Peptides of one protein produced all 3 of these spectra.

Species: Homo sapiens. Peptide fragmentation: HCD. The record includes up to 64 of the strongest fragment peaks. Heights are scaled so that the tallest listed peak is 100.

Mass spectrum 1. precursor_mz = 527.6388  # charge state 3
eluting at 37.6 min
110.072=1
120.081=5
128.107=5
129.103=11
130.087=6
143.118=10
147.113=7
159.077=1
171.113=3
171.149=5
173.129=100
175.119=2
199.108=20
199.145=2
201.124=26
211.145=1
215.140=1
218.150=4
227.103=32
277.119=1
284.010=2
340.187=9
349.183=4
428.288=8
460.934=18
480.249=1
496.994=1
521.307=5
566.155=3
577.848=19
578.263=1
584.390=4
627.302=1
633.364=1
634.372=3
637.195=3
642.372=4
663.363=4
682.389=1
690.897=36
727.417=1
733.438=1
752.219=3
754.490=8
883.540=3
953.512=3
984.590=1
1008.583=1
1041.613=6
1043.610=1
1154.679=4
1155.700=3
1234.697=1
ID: TVPELGTEGLRPLAK (0.99)
Assigned peaks:
* 173.129 = a2+
* 690.897 = y13++
* 227.103 = int. PE
* 201.124 = b2+
* 199.108 = int. PE-CO
* 577.848 = y11++
* 460.934 = y13+++
* 129.103 = y1-H2O+
* 143.118 = int. LG-CO
* 340.187 = int. PEL
* 428.288 = y4+
* 754.490 = y7+
* 147.113 = y1+
* 1041.613 = y10+
* 130.087 = y1-NH3+
* 521.307 = y10++
* 218.150 = y2+
* 1154.679 = y11+
* 642.372 = y12++
* 584.390 = y5+
* 883.540 = y8+
* 171.113 = int. LG
* 984.590 = y9+
* 627.302 = int. PELGTE
* 211.145 = int. PL
* 682.389 = b13++
* 633.364 = y12-H2O++
* 159.077 = int. GT

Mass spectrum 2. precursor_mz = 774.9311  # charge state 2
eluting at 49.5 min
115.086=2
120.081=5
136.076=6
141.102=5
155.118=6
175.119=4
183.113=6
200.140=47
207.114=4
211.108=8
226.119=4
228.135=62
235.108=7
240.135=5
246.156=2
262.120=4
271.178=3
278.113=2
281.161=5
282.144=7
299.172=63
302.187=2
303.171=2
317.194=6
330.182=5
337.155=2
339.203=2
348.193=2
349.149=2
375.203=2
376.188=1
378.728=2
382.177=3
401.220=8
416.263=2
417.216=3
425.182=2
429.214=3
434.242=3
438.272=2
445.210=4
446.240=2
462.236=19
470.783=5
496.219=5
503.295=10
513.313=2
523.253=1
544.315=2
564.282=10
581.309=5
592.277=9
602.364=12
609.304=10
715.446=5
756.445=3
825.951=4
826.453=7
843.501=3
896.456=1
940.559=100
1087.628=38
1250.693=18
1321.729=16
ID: NIAYFPQIVSVAAR (0.99)
Assigned peaks:
* 940.559 = y9+
* 299.172 = b3+
* 228.135 = b2+
* 200.140 = a2+
* 1087.628 = y10+
* 462.236 = b4+
* 1250.693 = y11+
* 1321.729 = y12+
* 602.364 = y6+
* 609.304 = b5+
* 503.295 = y5+
* 592.277 = b5-NH3+
* 211.108 = b2-NH3+
* 235.108 = int. AY
* 282.144 = b3-NH3+
* 317.194 = y3+
* 136.076 = immonium Y
* 120.081 = immonium F
* 281.161 = b3-H2O+
* 470.783 = y9++
* 581.309 = a5+
* 715.446 = y7+
* 445.210 = b4-NH3+
* 207.114 = int. AY-CO
* 226.119 = int. PQ
* 175.119 = y1+
* 434.242 = a4+
* 382.177 = int. AYF
* 271.178 = a3+
* 843.501 = y8+
* 544.315 = y10++
* 339.203 = int. PQI
* 438.272 = int. PQIV
* 348.193 = int. IAY
* 416.263 = y4+
* 246.156 = y2+

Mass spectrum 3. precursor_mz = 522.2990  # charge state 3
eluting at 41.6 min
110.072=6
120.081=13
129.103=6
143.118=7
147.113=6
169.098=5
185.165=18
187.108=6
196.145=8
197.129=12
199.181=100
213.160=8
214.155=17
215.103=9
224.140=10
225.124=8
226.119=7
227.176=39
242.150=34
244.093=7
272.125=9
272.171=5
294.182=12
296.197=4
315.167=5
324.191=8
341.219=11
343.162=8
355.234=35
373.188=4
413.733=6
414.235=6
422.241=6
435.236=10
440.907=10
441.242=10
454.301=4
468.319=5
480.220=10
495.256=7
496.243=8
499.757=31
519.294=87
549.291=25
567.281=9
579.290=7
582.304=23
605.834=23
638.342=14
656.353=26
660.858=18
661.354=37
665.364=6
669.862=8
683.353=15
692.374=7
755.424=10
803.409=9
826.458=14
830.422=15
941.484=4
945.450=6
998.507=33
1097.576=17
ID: ILQLVGDAVHPQFK (0.99)
Assigned peaks:
* 199.181 = a2+
* 519.294 = y4+
* 227.176 = b2+
* 661.354 = y12-NH3++
* 355.234 = b3+
* 242.150 = int. LQ
* 998.507 = y9+
* 499.757 = y9++
* 656.353 = y5+
* 549.291 = y10++
* 605.834 = y11++
* 185.165 = int. LV-CO
* 660.858 = y12-H2O++
* 1097.576 = y10+
* 214.155 = int. LQ-CO
* 826.458 = y7+
* 120.081 = immonium F
* 294.182 = y2+
* 341.219 = int. QLV
* 755.424 = y6+
* 272.125 = int. VGD
* 213.160 = int. LV
* 343.162 = int. VGDA
* 669.862 = y12++
* 226.119 = int. PQ
* 244.093 = int. GDA
* 129.103 = y1-H2O+
* 110.072 = immonium H
* 147.113 = y1+
* 422.241 = y3+
* 414.235 = y7++ M+1
* 413.733 = y7++
* 468.319 = b4+
* 941.484 = y8+
* 454.301 = int. LQLV
* 373.188 = int. PQF

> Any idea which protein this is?
Isochorismatase domain-containing protein 2 (ISOC2, Q96AB3).

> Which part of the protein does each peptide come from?
NIAYFPQIVSVAAR (30-43), TVPELGTEGLRPLAK (68-82), ILQLVGDAVHPQFK (165-178).

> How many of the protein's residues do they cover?
Coverage by residue: 43 of 205 (21%).